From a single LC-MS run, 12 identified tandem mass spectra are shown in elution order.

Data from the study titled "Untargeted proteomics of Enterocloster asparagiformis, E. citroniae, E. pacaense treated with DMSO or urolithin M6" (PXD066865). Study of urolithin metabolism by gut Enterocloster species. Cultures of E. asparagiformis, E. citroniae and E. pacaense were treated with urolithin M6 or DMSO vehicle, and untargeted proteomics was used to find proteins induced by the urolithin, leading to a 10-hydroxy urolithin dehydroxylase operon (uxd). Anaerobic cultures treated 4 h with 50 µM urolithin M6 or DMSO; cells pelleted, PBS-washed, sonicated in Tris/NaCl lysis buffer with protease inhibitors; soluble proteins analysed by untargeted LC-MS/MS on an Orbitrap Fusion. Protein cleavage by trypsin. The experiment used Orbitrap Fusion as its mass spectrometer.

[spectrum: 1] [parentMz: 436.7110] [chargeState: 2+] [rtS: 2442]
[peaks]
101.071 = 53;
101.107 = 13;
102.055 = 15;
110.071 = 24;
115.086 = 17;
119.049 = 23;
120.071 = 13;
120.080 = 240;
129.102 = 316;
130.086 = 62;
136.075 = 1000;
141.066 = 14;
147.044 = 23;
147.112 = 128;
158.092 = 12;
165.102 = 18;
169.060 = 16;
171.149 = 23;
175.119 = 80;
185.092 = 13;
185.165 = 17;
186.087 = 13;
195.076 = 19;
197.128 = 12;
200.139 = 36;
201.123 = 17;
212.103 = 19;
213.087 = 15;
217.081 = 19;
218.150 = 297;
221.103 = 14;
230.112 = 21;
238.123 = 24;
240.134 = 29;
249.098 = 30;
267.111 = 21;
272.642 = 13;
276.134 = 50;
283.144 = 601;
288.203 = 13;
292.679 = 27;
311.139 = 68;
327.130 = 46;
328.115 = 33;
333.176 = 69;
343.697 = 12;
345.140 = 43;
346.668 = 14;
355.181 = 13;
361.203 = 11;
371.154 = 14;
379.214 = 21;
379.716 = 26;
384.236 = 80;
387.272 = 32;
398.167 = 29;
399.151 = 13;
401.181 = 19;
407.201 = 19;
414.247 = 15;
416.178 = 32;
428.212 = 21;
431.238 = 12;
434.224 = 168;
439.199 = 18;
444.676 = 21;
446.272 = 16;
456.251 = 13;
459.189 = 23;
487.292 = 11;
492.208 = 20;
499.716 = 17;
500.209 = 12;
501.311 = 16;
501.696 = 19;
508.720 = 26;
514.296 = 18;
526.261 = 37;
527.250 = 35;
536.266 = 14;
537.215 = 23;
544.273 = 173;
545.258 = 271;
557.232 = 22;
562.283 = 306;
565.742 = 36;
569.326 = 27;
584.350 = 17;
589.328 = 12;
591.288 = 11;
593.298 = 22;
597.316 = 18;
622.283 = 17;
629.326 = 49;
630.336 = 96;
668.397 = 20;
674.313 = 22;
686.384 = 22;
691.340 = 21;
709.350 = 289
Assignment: YFQTDAK, probability 0.99
Mods: none
Share of listed intensity explained: 74%
Observed mass: 871.407 Da
Peak assignments: 136.075 Y immonium | 283.144 a2 | 129.102 y1-H2O | 562.283 y5 | 218.150 y2 | 709.350 y6 | 545.258 y5-NH3 | 120.080 F immonium | 544.273 y5-H2O | 434.224 y4 | 147.112 y1 | 333.176 y3 | 311.139 b2 | 130.086 y1-NH3 | 101.071 Q immonium | 276.134 internal-FQ | 327.130 internal-QTD-H2O | 345.140 internal-QTD | 200.139 y2-H2O | 416.178 internal-QTDA | 691.340 y6-H2O | 230.112 internal-QT | 492.208 internal-FQTD | 217.081 internal-TD | 212.103 internal-QT-H2O | 439.199 b3 | 201.123 y2-NH3 | 346.668 y6-NH3^2 | 355.181 y6^2 | 272.642 y5-H2O^2 | 101.107 K immonium

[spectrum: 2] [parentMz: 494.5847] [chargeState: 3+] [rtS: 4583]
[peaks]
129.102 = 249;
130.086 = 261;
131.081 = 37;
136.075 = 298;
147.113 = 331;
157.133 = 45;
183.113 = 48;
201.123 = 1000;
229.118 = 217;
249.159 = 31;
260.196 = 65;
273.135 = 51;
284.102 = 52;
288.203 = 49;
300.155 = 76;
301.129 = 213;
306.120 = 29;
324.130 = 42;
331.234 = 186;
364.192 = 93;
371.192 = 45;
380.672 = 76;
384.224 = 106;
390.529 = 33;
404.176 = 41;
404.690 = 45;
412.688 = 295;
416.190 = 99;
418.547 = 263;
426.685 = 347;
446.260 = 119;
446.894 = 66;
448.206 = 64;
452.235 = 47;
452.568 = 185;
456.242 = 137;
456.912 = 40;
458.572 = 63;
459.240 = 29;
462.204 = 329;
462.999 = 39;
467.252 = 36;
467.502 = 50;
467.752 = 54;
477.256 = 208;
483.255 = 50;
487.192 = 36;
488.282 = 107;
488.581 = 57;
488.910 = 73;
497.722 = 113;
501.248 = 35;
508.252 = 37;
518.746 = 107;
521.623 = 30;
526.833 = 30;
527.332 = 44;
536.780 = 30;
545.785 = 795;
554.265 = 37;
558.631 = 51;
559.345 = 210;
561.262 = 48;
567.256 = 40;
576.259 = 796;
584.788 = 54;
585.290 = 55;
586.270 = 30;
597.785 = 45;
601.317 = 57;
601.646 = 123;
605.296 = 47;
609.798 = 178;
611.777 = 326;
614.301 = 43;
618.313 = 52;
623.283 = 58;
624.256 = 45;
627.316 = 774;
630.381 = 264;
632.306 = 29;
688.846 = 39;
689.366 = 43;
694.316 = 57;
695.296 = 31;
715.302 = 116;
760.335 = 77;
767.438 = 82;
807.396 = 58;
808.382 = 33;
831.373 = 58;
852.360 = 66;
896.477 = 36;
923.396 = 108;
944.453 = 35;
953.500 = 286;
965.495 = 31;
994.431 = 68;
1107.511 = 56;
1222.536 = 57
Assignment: DLYHGEHALDALK, probability 0.99
Mods: none
Share of listed intensity explained: 72%
Observed mass: 1480.732 Da
Peak assignments: 201.123 a2 | 576.259 b10^2 | 545.785 y10^2 | 627.316 y11^2 | 426.685 b7^2 | 147.113 y1 | 462.204 b8^2 | 611.777 b11^2 | 136.075 Y immonium | 953.500 y9 | 630.381 y6 | 418.547 y11^3 | 130.086 y1-NH3 | 129.102 y1-H2O | 229.118 b2 | 301.129 internal-YH | 559.345 y5 | 477.256 y9^2 | 331.234 y3 | 456.242 y12^3 | 446.260 y4 | 715.302 b6 | 923.396 b8 | 518.746 b9^2 | 384.224 y7^2 | 364.192 y10^3 | 767.438 y7 | 300.155 internal-ALD | 488.910 precursor-NH3^3 | 852.360 b7 | 260.196 y2 | 488.581 precursor-H2O^3 | 1222.536 b11 | 618.313 y11-H2O^2 | 273.135 internal-YH-CO | 371.192 internal-ALDA | 324.130 internal-HGE | 567.256 b10-H2O^2 | 896.477 y8 | 487.192 internal-YHGE | 536.780 y10-H2O^2 | 306.120 internal-HGE-H2O

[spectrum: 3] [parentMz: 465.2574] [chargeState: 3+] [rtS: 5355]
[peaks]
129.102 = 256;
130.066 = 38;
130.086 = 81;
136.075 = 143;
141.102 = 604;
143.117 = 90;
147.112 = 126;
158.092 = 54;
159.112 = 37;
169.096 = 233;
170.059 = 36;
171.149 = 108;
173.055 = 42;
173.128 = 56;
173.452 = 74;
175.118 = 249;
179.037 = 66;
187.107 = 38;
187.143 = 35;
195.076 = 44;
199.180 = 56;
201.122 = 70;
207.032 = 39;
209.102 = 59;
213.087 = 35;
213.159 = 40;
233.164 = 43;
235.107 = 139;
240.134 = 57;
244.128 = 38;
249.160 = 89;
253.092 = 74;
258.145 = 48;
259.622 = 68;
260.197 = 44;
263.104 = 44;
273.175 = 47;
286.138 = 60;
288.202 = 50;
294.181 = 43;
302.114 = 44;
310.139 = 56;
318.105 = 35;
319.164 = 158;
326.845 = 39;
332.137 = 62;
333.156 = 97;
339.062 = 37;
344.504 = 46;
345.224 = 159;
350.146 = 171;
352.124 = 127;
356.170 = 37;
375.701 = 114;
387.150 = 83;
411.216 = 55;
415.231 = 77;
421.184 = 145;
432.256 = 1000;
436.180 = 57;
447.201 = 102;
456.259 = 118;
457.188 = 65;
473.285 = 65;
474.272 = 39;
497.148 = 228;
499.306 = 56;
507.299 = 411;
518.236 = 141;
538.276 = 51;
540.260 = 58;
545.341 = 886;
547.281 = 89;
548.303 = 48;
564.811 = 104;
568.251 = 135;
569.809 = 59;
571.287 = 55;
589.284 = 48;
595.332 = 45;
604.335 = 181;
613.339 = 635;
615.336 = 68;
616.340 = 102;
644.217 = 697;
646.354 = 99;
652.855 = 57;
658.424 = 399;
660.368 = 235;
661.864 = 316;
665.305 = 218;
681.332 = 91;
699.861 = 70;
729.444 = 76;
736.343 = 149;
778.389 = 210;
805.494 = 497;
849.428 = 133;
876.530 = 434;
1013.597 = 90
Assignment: APPDHAFIISGLR, probability 0.99
Mods: none
Share of listed intensity explained: 61%
Observed mass: 1392.750 Da
Peak assignments: 432.256 y4 | 545.341 y5 | 613.339 y11^2 | 141.102 a2 | 805.494 y7 | 876.530 y8 | 507.299 y9^2 | 658.424 y6 | 661.864 y12^2 | 175.118 y1 | 169.096 b2 | 665.305 internal-PPDHAF | 604.335 y11-H2O^2 | 350.146 internal-PDH | 345.224 y3 | 736.343 b7 | 421.184 internal-PDHA | 518.236 b5 | 568.251 internal-PDHAF | 849.428 b8 | 564.811 y10^2 | 447.201 internal-PPDH | 681.332 internal-PDHAFI | 1013.597 y9 | 415.231 y4-NH3 | 253.092 internal-DH | 201.122 internal-IS | 259.622 b5^2 | 286.138 b6-H2O^2 | 209.102 internal-HA | 652.855 y12-H2O^2 | 240.134 internal-ISG-H2O | 173.128 internal-IS-CO | 310.139 internal-PPD | 158.092 y1-NH3 | 288.202 y2 | 258.145 internal-ISG | 273.175 y5^2 | 356.170 internal-HAF | 213.087 internal-PD

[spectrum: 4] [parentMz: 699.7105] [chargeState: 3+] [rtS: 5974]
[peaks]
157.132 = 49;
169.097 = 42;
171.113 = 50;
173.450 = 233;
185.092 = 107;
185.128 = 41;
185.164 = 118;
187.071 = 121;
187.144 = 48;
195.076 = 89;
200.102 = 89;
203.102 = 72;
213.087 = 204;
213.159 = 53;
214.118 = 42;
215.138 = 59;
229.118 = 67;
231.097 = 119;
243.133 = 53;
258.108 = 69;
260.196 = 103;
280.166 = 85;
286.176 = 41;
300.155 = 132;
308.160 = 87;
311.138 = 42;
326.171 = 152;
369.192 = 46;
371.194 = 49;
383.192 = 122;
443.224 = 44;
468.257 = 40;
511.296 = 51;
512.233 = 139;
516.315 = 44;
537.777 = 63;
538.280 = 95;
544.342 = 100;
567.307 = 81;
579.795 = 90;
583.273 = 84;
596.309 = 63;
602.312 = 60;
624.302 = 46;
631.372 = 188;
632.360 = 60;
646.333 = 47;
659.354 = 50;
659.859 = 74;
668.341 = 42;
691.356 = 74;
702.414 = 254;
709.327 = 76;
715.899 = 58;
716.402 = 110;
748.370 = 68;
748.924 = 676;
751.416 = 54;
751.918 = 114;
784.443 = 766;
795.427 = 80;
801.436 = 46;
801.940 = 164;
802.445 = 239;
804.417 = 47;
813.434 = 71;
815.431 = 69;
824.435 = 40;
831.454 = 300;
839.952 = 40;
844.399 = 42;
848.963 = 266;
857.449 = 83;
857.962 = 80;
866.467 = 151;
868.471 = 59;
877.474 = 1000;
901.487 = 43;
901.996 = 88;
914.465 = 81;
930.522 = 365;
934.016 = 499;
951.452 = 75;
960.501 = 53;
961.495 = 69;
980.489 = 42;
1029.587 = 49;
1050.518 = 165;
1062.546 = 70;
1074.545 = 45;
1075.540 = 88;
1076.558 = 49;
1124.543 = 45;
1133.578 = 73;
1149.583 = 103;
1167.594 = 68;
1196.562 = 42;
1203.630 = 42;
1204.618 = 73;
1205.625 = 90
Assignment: ETLGEAPDRVVVEASGNIIK, probability 0.99
Mods: none
Share of listed intensity explained: 58%
Observed mass: 2096.110 Da
Peak assignments: 877.474 y17^2 | 784.443 y15^2 | 748.924 y14^2 | 934.016 y18^2 | 930.522 y9 | 831.454 y8 | 848.963 y16^2 | 702.414 y7 | 213.087 b2-H2O | 631.372 y6 | 1050.518 b10-H2O | 326.171 b3-H2O | 512.233 b5-H2O | 300.155 internal-LGE | 383.192 b4-H2O | 187.071 internal-GE | 231.097 b2 | 260.196 y2 | 1149.583 b11-H2O | 544.342 y5 | 583.273 b6-H2O | 951.452 b9-H2O | 203.102 a2 | 258.108 internal-GEA | 1167.594 b11 | 229.118 internal-VE | 215.138 internal-TL | 868.471 y17-H2O^2 | 171.113 internal-LG | 1029.587 y10 | 371.194 internal-LGEA | 187.144 y3^2 | 169.097 internal-AP | 468.257 internal-PDRV | 839.952 y16-H2O^2

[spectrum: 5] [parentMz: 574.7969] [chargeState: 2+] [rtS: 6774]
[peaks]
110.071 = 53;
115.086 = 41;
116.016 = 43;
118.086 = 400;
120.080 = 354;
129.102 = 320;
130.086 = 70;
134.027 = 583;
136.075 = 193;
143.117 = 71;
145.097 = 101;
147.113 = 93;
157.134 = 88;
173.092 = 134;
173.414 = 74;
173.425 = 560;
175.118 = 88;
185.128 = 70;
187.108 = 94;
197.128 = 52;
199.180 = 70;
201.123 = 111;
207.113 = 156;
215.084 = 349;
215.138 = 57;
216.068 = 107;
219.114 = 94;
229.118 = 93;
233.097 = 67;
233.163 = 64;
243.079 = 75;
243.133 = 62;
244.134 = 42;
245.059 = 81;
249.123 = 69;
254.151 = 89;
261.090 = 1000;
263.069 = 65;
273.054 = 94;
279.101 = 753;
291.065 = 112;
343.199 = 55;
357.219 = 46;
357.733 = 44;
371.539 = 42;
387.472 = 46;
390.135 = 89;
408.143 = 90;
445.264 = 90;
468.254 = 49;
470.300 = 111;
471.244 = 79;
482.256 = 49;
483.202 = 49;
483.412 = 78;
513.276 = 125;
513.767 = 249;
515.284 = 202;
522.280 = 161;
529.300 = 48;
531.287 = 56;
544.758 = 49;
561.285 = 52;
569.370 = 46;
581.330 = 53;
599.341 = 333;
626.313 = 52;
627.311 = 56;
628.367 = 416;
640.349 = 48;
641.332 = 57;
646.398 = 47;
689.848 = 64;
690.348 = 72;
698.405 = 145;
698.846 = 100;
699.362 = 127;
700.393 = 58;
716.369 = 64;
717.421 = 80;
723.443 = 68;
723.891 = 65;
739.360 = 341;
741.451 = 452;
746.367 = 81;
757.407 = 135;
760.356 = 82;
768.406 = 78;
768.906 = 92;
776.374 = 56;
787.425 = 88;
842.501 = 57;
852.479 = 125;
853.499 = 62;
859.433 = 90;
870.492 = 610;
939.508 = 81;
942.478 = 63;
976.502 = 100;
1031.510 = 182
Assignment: ATVKDILEC[+58.0055]V, probability 0.90
Observed mass: 1147.579 Da
Peak assignments: 261.090 y2-H2O | 279.101 y2 | 870.492 b8 | 741.451 b7 | 628.367 b6 | 118.086 y1 | 515.284 b5 | 1031.510 b9 | 173.092 b2 | 852.479 b8-H2O | 470.300 internal-KDIL | 145.097 a2 | 976.502 y8 | 408.143 y3 | 254.151 b3-H2O | 390.135 y3-H2O | 471.244 internal-DILE | 723.443 b7-H2O | 842.501 a8 | 343.199 internal-VKD

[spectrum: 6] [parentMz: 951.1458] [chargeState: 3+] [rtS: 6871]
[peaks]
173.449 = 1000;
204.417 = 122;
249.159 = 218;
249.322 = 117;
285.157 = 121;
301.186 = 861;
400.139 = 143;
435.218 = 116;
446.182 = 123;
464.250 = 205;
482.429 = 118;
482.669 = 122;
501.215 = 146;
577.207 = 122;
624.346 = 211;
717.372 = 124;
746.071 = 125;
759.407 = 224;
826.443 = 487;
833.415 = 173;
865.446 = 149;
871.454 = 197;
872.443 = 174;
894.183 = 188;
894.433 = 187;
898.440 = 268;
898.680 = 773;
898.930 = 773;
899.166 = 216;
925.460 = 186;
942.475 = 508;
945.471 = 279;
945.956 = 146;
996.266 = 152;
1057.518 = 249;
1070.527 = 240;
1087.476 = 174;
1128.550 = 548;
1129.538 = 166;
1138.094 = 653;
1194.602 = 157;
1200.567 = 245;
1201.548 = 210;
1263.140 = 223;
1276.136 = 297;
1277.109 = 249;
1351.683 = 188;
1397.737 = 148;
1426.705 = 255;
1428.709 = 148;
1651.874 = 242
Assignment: LGNC[+58.0055]MPLYHIPVGTQVHNIELYPGK, probability 0.90
Observed mass: 2850.416 Da
Peak assignments: 301.186 y3 | 1138.094 y20^2 | 826.443 y15^2 | 1276.136 b22^2 | 945.471 precursor-NH3^3 | 1200.567 b10 | 1651.874 y15 | 624.346 internal-PLYHI | 464.250 y4 | 1087.476 b9 | 1129.538 b20-NH3^2 | 1194.602 b21^2 | 577.207 b5 | 285.157 b3

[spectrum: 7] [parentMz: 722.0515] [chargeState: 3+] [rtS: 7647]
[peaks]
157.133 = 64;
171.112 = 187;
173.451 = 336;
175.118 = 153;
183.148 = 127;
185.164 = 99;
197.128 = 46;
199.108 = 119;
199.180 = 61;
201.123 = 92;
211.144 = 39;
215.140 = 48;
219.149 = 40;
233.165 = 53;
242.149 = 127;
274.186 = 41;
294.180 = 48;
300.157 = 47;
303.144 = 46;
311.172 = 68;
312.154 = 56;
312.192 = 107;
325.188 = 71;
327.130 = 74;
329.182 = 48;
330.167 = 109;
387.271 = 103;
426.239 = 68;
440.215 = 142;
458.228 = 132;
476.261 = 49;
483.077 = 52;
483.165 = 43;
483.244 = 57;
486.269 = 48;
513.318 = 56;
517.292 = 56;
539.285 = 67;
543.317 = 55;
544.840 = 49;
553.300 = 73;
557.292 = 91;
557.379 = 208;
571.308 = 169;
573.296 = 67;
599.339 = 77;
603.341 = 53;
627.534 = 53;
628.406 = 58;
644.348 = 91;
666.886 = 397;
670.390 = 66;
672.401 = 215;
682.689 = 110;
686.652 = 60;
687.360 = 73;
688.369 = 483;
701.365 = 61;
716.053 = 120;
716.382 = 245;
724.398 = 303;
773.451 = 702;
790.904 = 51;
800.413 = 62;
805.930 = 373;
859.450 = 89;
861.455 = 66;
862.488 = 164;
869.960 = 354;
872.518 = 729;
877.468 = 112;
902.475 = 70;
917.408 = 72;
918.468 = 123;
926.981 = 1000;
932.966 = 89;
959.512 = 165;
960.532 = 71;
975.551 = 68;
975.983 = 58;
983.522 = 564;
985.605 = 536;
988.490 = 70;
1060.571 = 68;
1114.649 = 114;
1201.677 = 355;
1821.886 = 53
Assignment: TPLNQYDSVIRPLESYLR, probability 0.99
Mods: none
Share of listed intensity explained: 39%
Observed mass: 2163.133 Da
Peak assignments: 926.981 y15^2 | 983.522 y16^2 | 688.369 y17^3 | 666.886 y11^2 | 805.930 y13^2 | 869.960 y14^2 | 724.398 y12^2 | 716.382 precursor-NH3^3 | 171.112 a2 | 175.118 y1 | 918.468 y15-NH3^2 | 716.053 precursor-H2O^3 | 199.108 b2 | 330.167 internal-LES | 312.192 b3 | 325.188 internal-PLN | 426.239 b4 | 517.292 y8^2 | 312.154 internal-LES-H2O | 294.180 b3-H2O

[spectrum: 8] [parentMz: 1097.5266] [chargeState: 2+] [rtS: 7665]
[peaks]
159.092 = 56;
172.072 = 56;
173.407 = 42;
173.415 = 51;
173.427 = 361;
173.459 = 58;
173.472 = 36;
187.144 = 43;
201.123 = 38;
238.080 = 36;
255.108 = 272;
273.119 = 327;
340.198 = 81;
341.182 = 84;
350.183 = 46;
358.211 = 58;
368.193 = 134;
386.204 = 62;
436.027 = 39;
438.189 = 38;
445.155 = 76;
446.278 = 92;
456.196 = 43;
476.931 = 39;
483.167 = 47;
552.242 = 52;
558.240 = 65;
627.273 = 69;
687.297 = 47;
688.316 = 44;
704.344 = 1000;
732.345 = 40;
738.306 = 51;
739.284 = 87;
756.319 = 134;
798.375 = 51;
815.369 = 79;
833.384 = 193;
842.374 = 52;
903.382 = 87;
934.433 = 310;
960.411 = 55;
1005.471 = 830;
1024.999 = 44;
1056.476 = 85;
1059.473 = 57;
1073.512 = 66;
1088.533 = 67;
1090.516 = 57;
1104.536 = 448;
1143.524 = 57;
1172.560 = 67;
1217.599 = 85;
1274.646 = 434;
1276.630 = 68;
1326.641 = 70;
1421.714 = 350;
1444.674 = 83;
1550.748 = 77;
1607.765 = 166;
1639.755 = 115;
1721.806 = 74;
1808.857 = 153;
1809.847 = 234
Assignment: GNTISNGEFGLVATEPC[+58.0055]WIK, probability 0.90
Observed mass: 2193.039 Da
Peak assignments: 704.344 y5 | 1005.471 y8 | 1104.536 y9 | 1274.646 y11 | 1421.714 y12 | 273.119 b3 | 934.433 y7 | 255.108 b3-H2O | 1809.847 y16+i | 833.384 y6 | 1607.765 y14 | 1808.857 y16 | 368.193 b4-H2O | 756.319 b8-NH3 | 446.278 y3 | 903.382 b9-NH3 | 815.369 y6-H2O | 1550.748 y13 | 445.155 internal-PC[+58.0055]W | 1721.806 y15 | 627.273 b7-NH3 | 1172.560 b12-NH3 | 1088.533 precursor-H2O^2 | 558.240 internal-PC[+58.0055]WI | 386.204 b4 | 358.211 a4 | 1090.516 b11 | 159.092 W immonium | 172.072 b2 | 960.411 b10-NH3 | 201.123 internal-IS

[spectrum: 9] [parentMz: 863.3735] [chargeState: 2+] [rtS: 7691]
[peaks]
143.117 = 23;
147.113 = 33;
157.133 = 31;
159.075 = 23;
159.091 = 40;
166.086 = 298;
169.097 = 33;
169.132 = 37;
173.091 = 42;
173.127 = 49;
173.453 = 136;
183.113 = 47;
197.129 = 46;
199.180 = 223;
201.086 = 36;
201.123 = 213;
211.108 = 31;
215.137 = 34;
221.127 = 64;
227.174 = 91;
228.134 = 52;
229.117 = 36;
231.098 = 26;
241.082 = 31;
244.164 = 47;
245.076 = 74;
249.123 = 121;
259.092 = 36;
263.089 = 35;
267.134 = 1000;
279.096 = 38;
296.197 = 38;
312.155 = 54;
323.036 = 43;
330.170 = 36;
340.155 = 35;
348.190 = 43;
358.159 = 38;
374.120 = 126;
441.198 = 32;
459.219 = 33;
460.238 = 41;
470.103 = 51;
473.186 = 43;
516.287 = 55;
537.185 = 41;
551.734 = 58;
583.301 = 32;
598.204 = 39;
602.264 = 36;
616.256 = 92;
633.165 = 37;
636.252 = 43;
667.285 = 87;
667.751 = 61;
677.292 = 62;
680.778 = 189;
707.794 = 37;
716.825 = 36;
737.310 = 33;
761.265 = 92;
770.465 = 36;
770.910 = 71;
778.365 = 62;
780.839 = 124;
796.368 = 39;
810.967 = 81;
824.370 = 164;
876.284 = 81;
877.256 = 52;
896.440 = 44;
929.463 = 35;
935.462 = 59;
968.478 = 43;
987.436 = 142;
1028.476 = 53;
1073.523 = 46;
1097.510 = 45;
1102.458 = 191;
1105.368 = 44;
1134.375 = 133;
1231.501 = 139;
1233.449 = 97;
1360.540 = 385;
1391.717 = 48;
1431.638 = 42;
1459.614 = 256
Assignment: LLKC[+58.0055]C[+58.0055]FYDEEVTF, probability 0.90
Observed mass: 1724.732 Da
Peak assignments: 267.134 y2 | 1360.540 b10 | 166.086 y1 | 1459.614 b11 | 199.180 a2 | 201.123 internal-VT | 1102.458 b8 | 680.778 b10^2 | 824.370 b6 | 987.436 b7 | 1231.501 b9 | 374.120 internal-DEE | 780.839 b12^2 | 249.123 y2-H2O | 616.256 b9^2 | 227.174 b2 | 245.076 internal-DE | 677.292 b5 | 551.734 b8^2 | 516.287 b4 | 470.103 internal-C[+58.0055]C[+58.0055]F | 173.127 internal-VT-CO | 183.113 internal-VT-H2O | 323.036 internal-C[+58.0055]C[+58.0055] | 473.186 internal-DEEV | 348.190 y3-H2O | 537.185 internal-YDEE | 598.204 internal-KC[+58.0055]C[+58.0055]F | 358.159 internal-EEV | 279.096 internal-YD | 633.165 internal-C[+58.0055]C[+58.0055]FY | 229.117 internal-EV | 259.092 internal-EE | 211.108 internal-EV-H2O | 241.082 internal-EE-H2O | 231.098 internal-EE-CO

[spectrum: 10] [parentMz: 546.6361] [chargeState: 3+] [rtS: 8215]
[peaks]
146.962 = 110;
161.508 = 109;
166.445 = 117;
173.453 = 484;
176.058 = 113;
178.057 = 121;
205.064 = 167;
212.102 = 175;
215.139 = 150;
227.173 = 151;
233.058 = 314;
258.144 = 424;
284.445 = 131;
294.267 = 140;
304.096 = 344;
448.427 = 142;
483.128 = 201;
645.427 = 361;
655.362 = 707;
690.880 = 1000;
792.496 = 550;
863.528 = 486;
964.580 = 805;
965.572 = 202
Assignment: SGLAC[+58.0055]ALTAFSGILKK, probability 0.90
Observed mass: 1636.886 Da
Peak assignments: 690.880 y13^2 | 964.580 y9 | 655.362 y12^2 | 792.496 y7 | 863.528 y8 | 258.144 b3 | 645.427 y6 | 304.096 internal-AC[+58.0055]A | 233.058 internal-AC[+58.0055] | 205.064 internal-AC[+58.0055]-CO | 227.173 internal-IL | 215.139 internal-LT

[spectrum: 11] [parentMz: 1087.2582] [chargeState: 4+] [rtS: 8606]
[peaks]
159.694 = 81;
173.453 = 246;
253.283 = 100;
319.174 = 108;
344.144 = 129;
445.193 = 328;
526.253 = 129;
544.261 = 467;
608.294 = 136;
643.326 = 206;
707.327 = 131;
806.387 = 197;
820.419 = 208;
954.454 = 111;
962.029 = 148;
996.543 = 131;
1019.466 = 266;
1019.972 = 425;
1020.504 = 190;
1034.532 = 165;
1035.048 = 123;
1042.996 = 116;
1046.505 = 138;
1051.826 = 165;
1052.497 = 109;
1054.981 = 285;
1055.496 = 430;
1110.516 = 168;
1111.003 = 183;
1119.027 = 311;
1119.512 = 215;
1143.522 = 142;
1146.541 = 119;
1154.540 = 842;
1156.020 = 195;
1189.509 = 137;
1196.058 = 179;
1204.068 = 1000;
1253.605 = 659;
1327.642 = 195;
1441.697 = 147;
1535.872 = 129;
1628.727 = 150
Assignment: VTDEVVYLTADEEDNFVVAQANEALDEEGHFIHNNVSGR, probability 0.90
Mods: none
Share of listed intensity explained: 56%
Observed mass: 4345.004 Da
Peak assignments: 1204.068 y22^2 | 1154.540 y21^2 | 1253.605 y23^2 | 544.261 b5 | 1019.972 y18^2+i | 445.193 b4 | 1119.027 y20^2 | 1054.981 y19^2 | 1019.466 y18^2 | 643.326 b6 | 806.387 b7 | 1110.516 y20-NH3^2 | 1441.697 y26^2 | 344.144 internal-DEV | 526.253 b5-H2O | 319.174 y3

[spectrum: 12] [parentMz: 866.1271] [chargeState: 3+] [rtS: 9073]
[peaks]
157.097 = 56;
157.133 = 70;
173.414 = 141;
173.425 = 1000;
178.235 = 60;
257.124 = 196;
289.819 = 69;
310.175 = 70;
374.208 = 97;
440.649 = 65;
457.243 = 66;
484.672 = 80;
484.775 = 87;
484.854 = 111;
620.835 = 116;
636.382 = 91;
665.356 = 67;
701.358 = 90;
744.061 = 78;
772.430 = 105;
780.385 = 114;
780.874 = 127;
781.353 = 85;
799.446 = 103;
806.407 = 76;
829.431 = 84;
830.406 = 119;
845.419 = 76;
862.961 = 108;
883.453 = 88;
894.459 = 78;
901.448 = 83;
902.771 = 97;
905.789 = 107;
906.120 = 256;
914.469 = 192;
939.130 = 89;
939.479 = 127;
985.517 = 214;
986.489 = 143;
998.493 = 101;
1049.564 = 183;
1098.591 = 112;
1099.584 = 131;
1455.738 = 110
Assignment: AGQIEPYILGVEEVLADYPAIHAK, probability 0.90
Mods: none
Share of listed intensity explained: 26%
Observed mass: 2595.359 Da
Peak assignments: 985.517 b9 | 257.124 b3 | 914.469 y8 | 1049.564 y19^2 | 1098.591 y10 | 1455.738 y13 | 862.961 y16^2 | 799.446 y7 | 374.208 internal-PYI | 636.382 y6 | 806.407 y15^2